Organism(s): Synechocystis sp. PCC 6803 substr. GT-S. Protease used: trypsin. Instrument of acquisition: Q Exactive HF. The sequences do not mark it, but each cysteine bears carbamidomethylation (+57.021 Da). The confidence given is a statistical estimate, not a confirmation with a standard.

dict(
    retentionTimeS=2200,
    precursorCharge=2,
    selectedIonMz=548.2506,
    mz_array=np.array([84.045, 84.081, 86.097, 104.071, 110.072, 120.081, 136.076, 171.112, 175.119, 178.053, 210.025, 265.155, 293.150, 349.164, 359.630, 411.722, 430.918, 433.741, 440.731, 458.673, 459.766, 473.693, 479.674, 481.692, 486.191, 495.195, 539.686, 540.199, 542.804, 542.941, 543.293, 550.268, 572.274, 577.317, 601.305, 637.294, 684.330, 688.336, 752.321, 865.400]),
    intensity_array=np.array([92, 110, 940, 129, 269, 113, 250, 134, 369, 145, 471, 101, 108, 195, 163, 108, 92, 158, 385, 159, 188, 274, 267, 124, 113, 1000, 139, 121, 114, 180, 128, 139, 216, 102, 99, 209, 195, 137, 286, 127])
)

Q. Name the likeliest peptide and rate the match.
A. ETIDGEEFR, probability 99%

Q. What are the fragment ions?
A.
175.119 y1
637.294 y5
752.321 y6
865.400 y7
84.045 Imm-E-H2O
86.097 Imm-L/I
120.081 Imm-F

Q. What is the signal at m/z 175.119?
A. m/z 175.119 = y1; the last residue (R), charge 1+.